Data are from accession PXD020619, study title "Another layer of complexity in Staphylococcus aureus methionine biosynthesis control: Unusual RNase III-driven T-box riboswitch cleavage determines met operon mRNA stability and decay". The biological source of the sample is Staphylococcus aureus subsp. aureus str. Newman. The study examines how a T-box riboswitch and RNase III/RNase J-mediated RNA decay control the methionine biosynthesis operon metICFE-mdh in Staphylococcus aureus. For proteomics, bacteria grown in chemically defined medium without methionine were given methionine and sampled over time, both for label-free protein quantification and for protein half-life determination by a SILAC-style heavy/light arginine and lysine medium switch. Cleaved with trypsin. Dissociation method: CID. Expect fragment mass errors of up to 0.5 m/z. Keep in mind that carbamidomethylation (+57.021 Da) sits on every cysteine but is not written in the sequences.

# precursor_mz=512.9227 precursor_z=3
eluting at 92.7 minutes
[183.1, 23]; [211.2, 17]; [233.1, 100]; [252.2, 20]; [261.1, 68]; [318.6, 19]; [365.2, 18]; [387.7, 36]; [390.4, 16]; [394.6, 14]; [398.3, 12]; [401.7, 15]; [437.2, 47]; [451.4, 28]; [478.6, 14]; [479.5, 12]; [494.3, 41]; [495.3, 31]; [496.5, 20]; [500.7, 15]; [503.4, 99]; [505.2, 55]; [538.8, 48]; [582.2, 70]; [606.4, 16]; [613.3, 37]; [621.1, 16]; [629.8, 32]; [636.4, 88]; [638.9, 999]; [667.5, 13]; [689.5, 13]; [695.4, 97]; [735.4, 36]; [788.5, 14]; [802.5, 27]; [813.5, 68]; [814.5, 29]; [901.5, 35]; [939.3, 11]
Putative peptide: FLLSHGFVMDGEGK
Certainty: 0.99
PTMs: none | Molecular formula: C70H105N17O20S | Theoretical neutral mass: 1535.7442 Da | Mass error: +1.3 ppm | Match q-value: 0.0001 | Organism: Staphylococcus aureus | Order taken from the database: H5-F7, D10-K14
Marked peaks: a(2)+ at 233.1 | b(2)+ at 261.1 | b(8)++ at 451.4 | y(5)+ at 505.2 | y(10)++ at 538.8 | y(11)++ at 582.2 | y(12)-H2O++ at 629.8 | y(6)+ at 636.4 | y(12)++ at 638.9 | y(13)++ at 695.4 | y(7)+ at 735.4 | b(7)+ at 802.5 | b(8)+ at 901.5